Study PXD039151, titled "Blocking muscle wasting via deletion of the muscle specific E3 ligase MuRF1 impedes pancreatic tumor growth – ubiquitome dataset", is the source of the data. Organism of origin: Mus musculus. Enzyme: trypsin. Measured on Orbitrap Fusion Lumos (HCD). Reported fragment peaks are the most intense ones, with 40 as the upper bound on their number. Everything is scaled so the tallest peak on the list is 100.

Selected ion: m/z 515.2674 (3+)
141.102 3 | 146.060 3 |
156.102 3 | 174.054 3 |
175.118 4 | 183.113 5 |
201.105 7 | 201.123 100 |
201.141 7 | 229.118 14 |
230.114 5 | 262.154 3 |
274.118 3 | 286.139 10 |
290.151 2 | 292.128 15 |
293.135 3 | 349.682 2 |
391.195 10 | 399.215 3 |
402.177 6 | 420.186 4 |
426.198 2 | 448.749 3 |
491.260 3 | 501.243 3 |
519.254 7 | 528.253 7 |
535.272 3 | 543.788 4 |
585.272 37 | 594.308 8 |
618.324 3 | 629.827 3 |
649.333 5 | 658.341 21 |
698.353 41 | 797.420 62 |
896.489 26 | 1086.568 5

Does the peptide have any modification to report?
Yes (oxidation to kynurenine on W6).

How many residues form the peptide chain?
It has 14 residues.

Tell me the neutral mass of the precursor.
Multiplying (m/z − 1.00728) by 3 gives a neutral mass of 1542.780 Da.

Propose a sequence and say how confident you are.
DLGATW(+3.99)VVLGHSER (confidence 0.90)

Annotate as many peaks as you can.
ion	m/z
y1+	175.12
y3+	391.20
y4+	528.25
y5+	585.27
y5++	293.14
y6+	698.35
y6++	349.68
y7+	797.42
y7++	399.22
y8+	896.49
y8++	448.75
y9+	1086.57
y9++	543.79
y10++	594.31
y11++	629.83
y12++	658.34
b2+	229.12
b3+	286.14
y9-NH3++	535.27
y12-H2O++	649.33
a2+	201.12
GAT internal	230.11
W(+3.99)V-CO internal	262.15
TW(+3.99)-H2O internal	274.12
W(+3.99)V internal	290.15
TW(+3.99) internal	292.13
GATW(+3.99) internal	420.19